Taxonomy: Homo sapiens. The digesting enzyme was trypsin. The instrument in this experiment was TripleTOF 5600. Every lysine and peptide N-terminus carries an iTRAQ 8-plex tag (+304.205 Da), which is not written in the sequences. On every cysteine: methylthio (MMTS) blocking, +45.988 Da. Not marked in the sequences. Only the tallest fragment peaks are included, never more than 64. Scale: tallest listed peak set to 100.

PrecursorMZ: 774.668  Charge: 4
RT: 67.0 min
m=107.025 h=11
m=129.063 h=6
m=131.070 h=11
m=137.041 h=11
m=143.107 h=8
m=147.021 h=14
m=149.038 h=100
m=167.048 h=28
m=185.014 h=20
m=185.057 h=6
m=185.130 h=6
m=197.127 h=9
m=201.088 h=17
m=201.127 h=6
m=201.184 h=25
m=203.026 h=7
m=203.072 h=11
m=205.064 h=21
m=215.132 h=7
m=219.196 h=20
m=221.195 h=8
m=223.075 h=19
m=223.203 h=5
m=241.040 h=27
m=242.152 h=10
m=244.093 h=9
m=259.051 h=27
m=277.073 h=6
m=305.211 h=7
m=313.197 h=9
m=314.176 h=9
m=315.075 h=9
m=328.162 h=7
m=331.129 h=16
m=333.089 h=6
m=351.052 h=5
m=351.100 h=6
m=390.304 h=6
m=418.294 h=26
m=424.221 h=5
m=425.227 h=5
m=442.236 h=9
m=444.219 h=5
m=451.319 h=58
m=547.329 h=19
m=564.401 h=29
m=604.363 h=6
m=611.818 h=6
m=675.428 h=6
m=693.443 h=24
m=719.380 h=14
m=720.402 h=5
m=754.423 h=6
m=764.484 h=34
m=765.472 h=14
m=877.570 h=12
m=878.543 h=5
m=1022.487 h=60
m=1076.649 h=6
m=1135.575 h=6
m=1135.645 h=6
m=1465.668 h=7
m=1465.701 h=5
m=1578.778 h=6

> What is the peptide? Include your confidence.
LEGDSTDLSDQIAELQAQIAELK - very strong

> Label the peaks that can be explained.
451.319 → y1
564.401 → y2
693.443 → y3
764.484 → y4
877.570 → y5
1076.649 → y7
418.294 → b1
547.329 → b2
604.363 → b3
719.380 → b4
1022.487 → b7
1135.575 → b8
1465.701 → b11
1578.778 → b12
675.428 → y3-H2O
390.304 → a1
328.162 → internal-QAQ
305.211 → whole tag

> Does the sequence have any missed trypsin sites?
Count: 0.

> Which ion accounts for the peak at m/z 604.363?
m/z 604.363 represents b3, namely the first 3 residues (LEG), charge 1+.